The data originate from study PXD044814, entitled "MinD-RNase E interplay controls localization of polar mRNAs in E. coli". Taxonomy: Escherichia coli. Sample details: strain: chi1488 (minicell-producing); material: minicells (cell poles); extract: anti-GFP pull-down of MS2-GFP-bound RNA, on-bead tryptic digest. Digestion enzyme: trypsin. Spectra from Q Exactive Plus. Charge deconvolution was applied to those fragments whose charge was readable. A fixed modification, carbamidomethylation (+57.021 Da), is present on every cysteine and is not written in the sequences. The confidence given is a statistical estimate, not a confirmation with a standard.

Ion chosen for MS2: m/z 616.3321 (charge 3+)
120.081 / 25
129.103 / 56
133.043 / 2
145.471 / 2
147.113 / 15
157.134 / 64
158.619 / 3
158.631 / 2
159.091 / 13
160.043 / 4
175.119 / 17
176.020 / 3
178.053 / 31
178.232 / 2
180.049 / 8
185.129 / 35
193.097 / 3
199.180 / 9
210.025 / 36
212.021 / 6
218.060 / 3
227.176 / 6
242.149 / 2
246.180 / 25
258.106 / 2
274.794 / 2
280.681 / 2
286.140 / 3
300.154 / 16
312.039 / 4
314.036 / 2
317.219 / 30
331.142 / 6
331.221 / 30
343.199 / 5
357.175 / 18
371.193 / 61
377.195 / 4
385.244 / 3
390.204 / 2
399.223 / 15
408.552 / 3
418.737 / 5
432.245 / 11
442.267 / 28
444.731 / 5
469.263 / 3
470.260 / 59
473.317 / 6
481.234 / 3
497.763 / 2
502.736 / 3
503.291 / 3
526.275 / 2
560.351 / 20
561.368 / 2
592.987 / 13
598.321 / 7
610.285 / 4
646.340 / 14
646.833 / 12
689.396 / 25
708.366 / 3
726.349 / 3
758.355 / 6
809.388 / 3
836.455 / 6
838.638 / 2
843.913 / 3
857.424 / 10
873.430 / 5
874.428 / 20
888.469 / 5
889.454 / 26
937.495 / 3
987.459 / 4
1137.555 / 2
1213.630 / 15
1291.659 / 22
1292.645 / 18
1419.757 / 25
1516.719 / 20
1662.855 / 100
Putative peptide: ALGWKPQETFESGIRK [0.99]
Mods: none | Theoretical neutral mass: 1845.9737 Da | Error: +0.4 ppm | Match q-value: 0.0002 | Protein: dTDP-glucose 4,6-dehydratase 1 (rfbB, P37759) | Residues: 314-329 | Organism: Escherichia coli | Neutral mass: 1845.974 Da | Residues whose order the peaks leave open: P6-E8, G13-R15
Matched peaks: {"1662.855": "y14", "157.134": "a2", "129.103": "y1-H2O", "185.129": "b2", "1419.757": "y12", "689.396": "y6", "120.081": "immonium F", "1291.659": "y11", "560.351": "y5", "147.113": "y1", "646.340": "y11^2", "159.091": "immonium W", "473.317": "y4", "836.455": "y7", "418.737": "y7^2", "888.469": "y15^2", "469.263": "y8^2", "937.495": "y8", "242.149": "b3", "280.681": "y5^2"}